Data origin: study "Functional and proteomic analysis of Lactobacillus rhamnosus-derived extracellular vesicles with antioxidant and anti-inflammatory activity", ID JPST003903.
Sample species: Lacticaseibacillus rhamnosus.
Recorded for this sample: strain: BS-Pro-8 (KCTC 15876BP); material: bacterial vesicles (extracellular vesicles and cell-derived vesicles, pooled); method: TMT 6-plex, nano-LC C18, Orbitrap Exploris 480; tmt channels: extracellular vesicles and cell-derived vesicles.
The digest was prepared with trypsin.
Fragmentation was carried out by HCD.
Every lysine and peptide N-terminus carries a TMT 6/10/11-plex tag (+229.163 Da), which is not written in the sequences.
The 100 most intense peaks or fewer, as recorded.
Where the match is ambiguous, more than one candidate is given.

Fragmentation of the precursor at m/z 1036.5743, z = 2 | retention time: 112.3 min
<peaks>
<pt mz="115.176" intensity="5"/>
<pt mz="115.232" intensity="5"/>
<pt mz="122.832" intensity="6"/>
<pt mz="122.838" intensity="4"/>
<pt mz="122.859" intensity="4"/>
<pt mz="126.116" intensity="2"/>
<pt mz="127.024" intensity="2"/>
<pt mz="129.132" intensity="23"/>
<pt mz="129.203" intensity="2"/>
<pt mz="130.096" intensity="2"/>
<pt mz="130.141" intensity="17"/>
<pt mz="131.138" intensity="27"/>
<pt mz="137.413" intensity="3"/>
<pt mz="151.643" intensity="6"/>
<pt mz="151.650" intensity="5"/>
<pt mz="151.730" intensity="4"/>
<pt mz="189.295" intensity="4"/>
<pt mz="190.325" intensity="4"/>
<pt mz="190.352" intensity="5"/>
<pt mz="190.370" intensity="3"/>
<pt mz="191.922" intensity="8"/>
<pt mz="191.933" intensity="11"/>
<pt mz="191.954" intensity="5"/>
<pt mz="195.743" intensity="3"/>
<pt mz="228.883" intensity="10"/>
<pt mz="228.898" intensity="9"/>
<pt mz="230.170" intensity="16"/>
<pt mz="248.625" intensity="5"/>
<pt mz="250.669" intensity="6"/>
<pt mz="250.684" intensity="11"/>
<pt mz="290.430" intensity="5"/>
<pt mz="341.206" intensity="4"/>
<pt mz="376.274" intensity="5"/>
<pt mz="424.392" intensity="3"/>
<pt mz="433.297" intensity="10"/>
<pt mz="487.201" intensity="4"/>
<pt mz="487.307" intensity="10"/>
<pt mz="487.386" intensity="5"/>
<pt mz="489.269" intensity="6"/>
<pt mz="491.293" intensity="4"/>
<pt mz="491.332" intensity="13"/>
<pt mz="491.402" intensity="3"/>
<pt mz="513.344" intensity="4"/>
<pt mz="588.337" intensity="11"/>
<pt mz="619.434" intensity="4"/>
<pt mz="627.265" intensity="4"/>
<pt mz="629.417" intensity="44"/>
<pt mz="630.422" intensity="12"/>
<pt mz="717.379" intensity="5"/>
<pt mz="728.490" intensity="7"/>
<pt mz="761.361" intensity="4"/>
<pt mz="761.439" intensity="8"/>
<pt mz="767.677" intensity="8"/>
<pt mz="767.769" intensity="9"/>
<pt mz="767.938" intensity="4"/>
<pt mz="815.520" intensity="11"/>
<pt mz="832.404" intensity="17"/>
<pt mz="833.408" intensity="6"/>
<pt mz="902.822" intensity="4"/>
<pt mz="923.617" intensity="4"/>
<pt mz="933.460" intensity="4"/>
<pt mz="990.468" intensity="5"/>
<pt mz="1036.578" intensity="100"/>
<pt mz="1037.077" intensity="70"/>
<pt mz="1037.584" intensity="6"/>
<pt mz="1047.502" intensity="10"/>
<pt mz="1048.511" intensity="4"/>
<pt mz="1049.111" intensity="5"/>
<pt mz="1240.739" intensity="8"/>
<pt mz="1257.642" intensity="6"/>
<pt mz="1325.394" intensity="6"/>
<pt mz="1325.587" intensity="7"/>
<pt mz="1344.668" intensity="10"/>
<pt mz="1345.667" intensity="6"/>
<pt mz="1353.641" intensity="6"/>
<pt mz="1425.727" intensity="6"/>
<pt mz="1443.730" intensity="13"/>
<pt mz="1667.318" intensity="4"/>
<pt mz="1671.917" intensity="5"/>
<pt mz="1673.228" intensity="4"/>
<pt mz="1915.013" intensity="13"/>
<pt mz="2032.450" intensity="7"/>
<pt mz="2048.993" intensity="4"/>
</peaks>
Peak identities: y1 +K = 376.274; y2 +G = 433.297; y4 +PV = 629.417; y5 +V = 728.490; y6 +S = 815.520; y11 = 1240.739; b3 +GMA = 489.269; b4 +V = 588.337; b5 +E = 717.379; b6 +D = 832.404; b7 +T = 933.460; b8 +G = 990.468; b9 +G = 1047.502; b11 +PI = 1257.642; b12 +S = 1344.668; b13 +V = 1443.730; b13-H2O = 1425.727; parent++ = 1036.578; tag ion = 230.170; reporter ion = 126.116; reporter ion = 129.132; reporter ion = 130.141; reporter ion = 131.138; y4 isotope = 630.422; b6 isotope = 833.408; parent++ isotope = 1037.077; parent++ 2nd isotope = 1037.584; b9 isotope = 1048.511; b12 isotope = 1345.667
Best hit: GMAVEDTGGPISVPVGK
Probability: 99%
Other possibilities: n/a
Modifications: only the fixed ones | Molecular formula: C85[13C]8H156N20[15N]2O28S | Precursor mass error: -2.4 ppm | Bond coverage: 12 of 16 | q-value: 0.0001 | Protein match: ATP synthase subunit beta (atpD, A0A171J9P8) | Protein positions: 70-86 | Taxon: Lacticaseibacillus rhamnosus | Measured neutral mass: 2071.134 Da